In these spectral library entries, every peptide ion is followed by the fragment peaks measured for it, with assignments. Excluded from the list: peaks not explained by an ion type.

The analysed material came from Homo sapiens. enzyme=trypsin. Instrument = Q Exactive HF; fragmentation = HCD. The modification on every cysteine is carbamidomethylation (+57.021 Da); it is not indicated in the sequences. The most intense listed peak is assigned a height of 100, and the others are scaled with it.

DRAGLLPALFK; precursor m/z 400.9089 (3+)
120.081 33 F immonium
129.102 23 y1-H2O
130.086 12 y1-NH3
147.113 20 y1
288.181 29 y5++
294.182 26 y2
407.265 14 y3
478.303 13 y4
485.283 59 a5
513.278 100 b5
575.356 36 y5
598.367 21 a6
626.363 17 b6
Confidence in the match: almost certain, 99%

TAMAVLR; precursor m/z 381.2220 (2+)
145.097 95 a2
158.093 8 y1-NH3
173.092 41 b2
175.090 9 internal AM-CO
175.119 41 y1
203.085 11 internal AM
213.160 5 internal VL
271.177 14 y2-NH3
288.203 9 y2
302.153 8 internal MAV
304.132 3 b3
387.271 20 y3
458.309 61 y4
572.322 3 y5-NH3
589.349 100 y5
660.386 20 y6
Confidence in the match: almost certain, 99%

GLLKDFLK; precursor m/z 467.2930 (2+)
120.081 31 F immonium
129.102 100 y1-H2O
130.086 36 y1-NH3
143.118 53 a2
147.113 42 y1
171.113 19 b2
242.186 8 y2-H2O
260.197 5 y2
382.239 12 y6++
407.264 12 y3
504.282 10 y4-H2O
522.293 16 y4
527.318 7 b5
650.387 26 y5
674.386 11 b6
763.471 28 y6
Confidence in the match: almost certain, 99%